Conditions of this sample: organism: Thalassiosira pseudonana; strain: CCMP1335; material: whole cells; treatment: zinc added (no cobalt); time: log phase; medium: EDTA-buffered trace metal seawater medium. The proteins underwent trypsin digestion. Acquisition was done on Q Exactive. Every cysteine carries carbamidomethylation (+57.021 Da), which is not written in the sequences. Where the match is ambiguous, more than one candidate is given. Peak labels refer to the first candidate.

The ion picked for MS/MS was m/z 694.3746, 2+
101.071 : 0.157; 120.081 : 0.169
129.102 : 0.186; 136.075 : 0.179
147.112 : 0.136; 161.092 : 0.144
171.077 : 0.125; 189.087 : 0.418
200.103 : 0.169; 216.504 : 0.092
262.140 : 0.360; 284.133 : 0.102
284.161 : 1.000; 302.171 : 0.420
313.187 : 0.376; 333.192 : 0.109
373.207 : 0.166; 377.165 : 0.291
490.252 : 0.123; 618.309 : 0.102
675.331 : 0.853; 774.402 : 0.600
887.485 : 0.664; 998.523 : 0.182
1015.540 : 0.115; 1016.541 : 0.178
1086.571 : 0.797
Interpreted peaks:
y1	147.112
y2	262.140
y3	377.165
y4	490.252
y5	618.309
y6	675.331
y7	774.402
y8	887.485
y9	1015.540
y10	1086.571
b2	189.087
b3	302.171
b4	373.207
y1-H2O	129.102
y9-NH3	998.523
b2-H2O	171.077
b3-H2O	284.161
a2	161.092
internal AQ	200.103
internal IAQ	313.187
immonium Q	101.071
Plausible peptides: {"STIAQLVGQLDDK": "99%"}
Calculated monoisotopic mass: 1386.7355 Da; Mass error: -0.6 ppm; Share of listed intensity explained: 90%; Cleavages seen: 11 of 12; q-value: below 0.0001; Protein match: ATP synthase subunit alpha (atpA, B8C6C6); Observed mass: 1386.735 Da